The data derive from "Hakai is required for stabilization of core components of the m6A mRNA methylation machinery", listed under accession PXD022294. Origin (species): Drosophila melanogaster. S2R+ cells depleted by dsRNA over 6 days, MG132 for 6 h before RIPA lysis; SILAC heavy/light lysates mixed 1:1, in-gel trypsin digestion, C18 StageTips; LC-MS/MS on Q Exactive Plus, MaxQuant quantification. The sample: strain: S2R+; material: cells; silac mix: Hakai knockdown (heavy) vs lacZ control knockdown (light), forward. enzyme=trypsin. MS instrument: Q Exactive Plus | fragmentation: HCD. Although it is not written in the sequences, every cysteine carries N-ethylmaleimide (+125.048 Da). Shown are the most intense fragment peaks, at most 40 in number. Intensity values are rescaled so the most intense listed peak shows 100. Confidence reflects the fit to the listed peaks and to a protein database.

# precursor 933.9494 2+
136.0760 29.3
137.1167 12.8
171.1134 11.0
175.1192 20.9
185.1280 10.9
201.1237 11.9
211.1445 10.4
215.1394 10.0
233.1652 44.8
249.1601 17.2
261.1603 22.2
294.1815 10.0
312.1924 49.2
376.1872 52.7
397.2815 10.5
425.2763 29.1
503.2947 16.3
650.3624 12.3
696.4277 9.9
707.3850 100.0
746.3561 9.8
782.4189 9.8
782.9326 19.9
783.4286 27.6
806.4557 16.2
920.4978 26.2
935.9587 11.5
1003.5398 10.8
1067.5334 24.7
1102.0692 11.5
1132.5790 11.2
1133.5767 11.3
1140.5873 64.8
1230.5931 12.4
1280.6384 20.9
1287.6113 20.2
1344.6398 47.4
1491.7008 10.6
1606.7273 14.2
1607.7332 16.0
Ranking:
1. FLDFGGYM(ox)NVGFNTLR - firm, 99%
PTMs: oxidation on M8 | Formula: C86H123N21O24S | Theoretical neutral mass: 1865.8771 Da | Share of listed intensity explained: 61% | Bonds covered: 12 of 15 | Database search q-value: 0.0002 | Protein: RE73736p (spoon, Q7KVW1) | Observed mass: 1865.884 Da | Residues the ladder does not order: F1-L2, N13-L15
Peak labels:
  707.3850 y6
  376.1872 b3
  1344.6398 y12
  233.1652 a2
  136.0760 immonium Y
  920.4978 y8
  1067.5334 y9
  261.1603 b2
  175.1192 y1
  1280.6384 y12-CH4SO
  1287.6113 y11
  503.2947 y4
  806.4557 y7
  1607.7332 y14 isotope
  1606.7273 y14
  1230.5931 y10
  650.3624 y5
  1003.5398 y9-CH4SO
  1491.7008 y13
  215.1394 internal TL
  746.3561 y13^2+